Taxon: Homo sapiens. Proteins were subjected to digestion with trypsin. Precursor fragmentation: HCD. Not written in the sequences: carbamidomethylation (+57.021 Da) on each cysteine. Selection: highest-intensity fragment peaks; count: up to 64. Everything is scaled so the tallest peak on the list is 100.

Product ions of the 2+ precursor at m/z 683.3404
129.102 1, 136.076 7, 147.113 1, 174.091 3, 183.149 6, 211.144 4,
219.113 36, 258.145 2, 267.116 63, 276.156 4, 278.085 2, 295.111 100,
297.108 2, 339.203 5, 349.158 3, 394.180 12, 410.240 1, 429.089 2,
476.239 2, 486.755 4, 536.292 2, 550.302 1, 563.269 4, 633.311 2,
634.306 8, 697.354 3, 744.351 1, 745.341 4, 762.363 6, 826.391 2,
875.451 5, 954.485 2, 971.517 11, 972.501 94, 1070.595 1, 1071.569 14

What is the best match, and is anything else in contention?
YMVPLQASAQ(+0.98)EK [very strong]

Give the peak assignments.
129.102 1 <y1-H2O>, 136.076 7 <imm Y>, 147.113 1 <y1>, 174.091 3 <none>, 183.149 6 <int PL-CO>, 211.144 4 <int PL>,
219.113 36 <none>, 258.145 2 <y2-H2O>, 267.116 63 <a2>, 276.156 4 <y2>, 278.085 2 <none>, 295.111 100 <b2>,
297.108 2 <none>, 339.203 5 <int PLQ>, 349.158 3 <none>, 394.180 12 <b3>, 410.240 1 <int PLQA>, 429.089 2 <none>,
476.239 2 <y4>, 486.755 4 <y9 2+>, 536.292 2 <y10 2+>, 550.302 1 <none>, 563.269 4 <y5>, 633.311 2 <none>,
634.306 8 <y6>, 697.354 3 <none>, 744.351 1 <y7-H2O>, 745.341 4 <y7-NH3>, 762.363 6 <y7>, 826.391 2 <none>,
875.451 5 <y8>, 954.485 2 <y9-H2O>, 971.517 11 <none>, 972.501 94 <y9>, 1070.595 1 <none>, 1071.569 14 <y10>

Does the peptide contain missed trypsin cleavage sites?
Missed sites: 0.